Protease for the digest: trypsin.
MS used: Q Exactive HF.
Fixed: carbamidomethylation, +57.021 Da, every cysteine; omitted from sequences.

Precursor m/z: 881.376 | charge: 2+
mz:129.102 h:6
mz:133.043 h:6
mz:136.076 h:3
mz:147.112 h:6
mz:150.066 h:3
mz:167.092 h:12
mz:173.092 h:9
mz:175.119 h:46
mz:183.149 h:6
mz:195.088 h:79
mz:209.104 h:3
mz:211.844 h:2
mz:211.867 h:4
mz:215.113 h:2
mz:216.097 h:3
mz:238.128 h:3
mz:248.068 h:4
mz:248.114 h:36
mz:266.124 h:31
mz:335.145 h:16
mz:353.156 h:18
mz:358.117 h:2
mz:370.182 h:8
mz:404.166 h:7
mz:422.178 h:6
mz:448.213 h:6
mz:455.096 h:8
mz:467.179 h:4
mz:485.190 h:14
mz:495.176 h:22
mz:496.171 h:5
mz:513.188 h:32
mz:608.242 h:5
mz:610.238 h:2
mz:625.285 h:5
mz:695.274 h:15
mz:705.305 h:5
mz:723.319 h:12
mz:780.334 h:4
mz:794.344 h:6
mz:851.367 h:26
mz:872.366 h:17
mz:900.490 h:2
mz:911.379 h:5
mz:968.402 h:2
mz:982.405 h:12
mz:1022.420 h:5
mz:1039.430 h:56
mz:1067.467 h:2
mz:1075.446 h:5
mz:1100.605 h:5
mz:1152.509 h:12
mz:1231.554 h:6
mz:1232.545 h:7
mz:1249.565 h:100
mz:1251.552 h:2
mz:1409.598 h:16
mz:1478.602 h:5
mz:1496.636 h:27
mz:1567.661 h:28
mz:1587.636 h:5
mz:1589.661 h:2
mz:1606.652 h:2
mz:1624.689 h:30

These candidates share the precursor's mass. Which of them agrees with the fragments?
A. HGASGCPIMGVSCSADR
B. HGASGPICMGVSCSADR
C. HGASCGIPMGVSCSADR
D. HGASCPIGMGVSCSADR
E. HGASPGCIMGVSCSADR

D; HGASCPIGMGVSCSADR. Ion matches (b and y): 20 for A, 20 for B, 23 for C, 27 for D and 20 for E.

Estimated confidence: secure
Interpreted peaks: C(cam) immonium (133.043), a(2)+ (167.092), y(1)+ (175.119), b(2)+ (195.088), internal-GAS (216.097), a(3)+ (238.128), internal-SC (248.068), b(3)-H2O+ (248.114), b(3)+ (266.124), b(4)-H2O+ (335.145), b(4)+ (353.156), y(4)+ (448.213), a(5)+ (485.190), b(5)-H2O+ (495.176), b(5)+ (513.188), y(5)+ (608.242), b(6)+ (610.238), y(12)++ (625.285), y(6)+ (695.274), y(13)++ (705.305), b(7)+ (723.319), b(8)+ (780.334), y(7)+ (794.344), y(8)+ (851.367), precursor-H2O++ (872.366), b(9)+ (911.379), b(10)+ (968.402), y(9)+ (982.405), y(10)+ (1039.430), b(11)+ (1067.467), y(11)+ (1152.509), y(12)-H2O+ (1231.554), y(12)-NH3+ (1232.545), y(12)+ (1249.565), y(13)+ (1409.598), y(14)-H2O+ (1478.602), y(14)+ (1496.636), y(15)+ (1567.661), b(16)+ (1587.636), y(16)-H2O+ (1606.652), y(16)+ (1624.689)